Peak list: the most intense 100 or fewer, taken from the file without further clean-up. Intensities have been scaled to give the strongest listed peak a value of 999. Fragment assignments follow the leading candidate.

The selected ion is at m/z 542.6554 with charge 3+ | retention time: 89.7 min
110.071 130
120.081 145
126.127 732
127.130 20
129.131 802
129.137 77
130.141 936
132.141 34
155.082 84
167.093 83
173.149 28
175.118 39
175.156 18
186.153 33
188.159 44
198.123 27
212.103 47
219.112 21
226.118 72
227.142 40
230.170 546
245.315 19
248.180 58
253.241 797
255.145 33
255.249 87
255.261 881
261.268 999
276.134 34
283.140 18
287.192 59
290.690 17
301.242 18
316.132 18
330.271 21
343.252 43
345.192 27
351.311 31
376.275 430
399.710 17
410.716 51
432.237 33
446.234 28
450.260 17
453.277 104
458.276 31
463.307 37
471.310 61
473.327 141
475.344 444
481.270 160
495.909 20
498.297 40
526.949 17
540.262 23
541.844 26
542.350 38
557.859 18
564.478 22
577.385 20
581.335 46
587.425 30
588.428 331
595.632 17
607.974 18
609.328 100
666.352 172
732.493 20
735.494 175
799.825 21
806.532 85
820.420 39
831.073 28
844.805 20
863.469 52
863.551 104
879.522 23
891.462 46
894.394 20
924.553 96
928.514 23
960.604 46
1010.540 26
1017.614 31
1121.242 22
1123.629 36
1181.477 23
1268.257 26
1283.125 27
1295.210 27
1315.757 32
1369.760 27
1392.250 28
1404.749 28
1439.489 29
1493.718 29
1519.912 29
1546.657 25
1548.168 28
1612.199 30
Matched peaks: 110.071 = imm(H) | 120.081 = imm(F) | 126.127 = reporter | 127.130 = reporter | 129.131 = reporter | 129.137 = reporter | 130.141 = reporter | 212.103 = GPG internal | 226.118 = PGA internal | 230.170 = cleaved tag | 276.134 = GAF internal | 283.140 = QGP internal | 287.192 = b1 | 376.275 = y1 | 410.716 = b6^2 | 446.234 = b7^2 | 453.277 = a2 | 475.344 = y2 | 481.270 = b2 | 581.335 = a3 | 588.428 = y3 | 609.328 = b3 | 666.352 = b4 | 735.494 = y4 | 806.532 = y5 | 820.420 = b6 | 863.469 = a7 | 863.551 = y6 | 891.462 = b7 | 960.604 = y7
Top hit: (+229.16)-GH(+57.02)QGPGAFLVK(+229.16)
Confidence: probable
Theoretical neutral mass: 1624.9455 Da
Precursor error: -0.7 ppm
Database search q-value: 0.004
Order taken from the database: none

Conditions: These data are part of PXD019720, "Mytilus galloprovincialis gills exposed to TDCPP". The origin of the sample is Mytilus galloprovincialis. Experimental condition: run type: fraction series; material: gills; mixed conditions: control, solvent control (acetone) and TDCPP 10 µg/L at 7 and 28 days; extract: high pH reversed-phase peptide fraction; fraction: fraction 7. Enzyme: trypsin. The mass spectrometer was LTQ Orbitrap Elite.